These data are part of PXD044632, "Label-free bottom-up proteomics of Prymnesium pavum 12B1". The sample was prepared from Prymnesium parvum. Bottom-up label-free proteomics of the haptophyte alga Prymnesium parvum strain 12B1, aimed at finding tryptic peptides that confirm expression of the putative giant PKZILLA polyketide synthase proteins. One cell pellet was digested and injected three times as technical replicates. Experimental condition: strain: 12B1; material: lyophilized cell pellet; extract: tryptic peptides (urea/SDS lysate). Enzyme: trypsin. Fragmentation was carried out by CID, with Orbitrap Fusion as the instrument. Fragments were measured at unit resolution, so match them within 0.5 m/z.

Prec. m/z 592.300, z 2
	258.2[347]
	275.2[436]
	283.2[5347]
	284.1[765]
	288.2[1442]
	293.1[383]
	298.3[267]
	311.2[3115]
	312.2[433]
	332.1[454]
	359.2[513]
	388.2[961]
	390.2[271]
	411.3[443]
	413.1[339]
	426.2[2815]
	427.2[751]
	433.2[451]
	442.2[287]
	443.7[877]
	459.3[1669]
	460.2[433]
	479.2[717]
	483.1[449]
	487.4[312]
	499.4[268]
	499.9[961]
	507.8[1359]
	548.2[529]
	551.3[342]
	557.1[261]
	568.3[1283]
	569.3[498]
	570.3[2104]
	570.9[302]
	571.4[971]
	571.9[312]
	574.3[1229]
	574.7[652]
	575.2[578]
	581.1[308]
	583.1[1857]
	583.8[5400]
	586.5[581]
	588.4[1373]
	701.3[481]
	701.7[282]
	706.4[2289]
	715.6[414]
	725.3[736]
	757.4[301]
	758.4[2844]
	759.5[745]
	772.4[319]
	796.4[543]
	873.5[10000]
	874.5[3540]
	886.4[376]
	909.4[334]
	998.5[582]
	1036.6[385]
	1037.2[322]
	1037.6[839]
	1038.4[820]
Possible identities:
1. FYDGIEALQK [very high]
PTMs: none; Elemental formula: C55H82N12O17; Monoisotopic mass: 1182.5921 Da; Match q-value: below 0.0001; Taxon: Prymnesium parvum
Interpreted peaks:
- y2, 275.2
- y3, 388.2
- y4, 459.3
- y5, 588.4
- y6, 701.3
- y7, 758.4
- y8, 873.5
- y9, 1036.6
- b2, 311.2
- b3, 426.2
- b4, 483.1
- b6, 725.3
- b7, 796.4
- b8, 909.4
- b9, 1037.6
- y2-NH3, 258.2
- y5-H2O, 570.3
- b2-H2O, 293.1
- a2, 283.2
- a5, 568.3
- prec-H2O²⁺, 583.1
- b3 iso1, 427.2
- y4 iso1, 460.2
- y7 iso1, 759.5
- y8 iso1, 874.5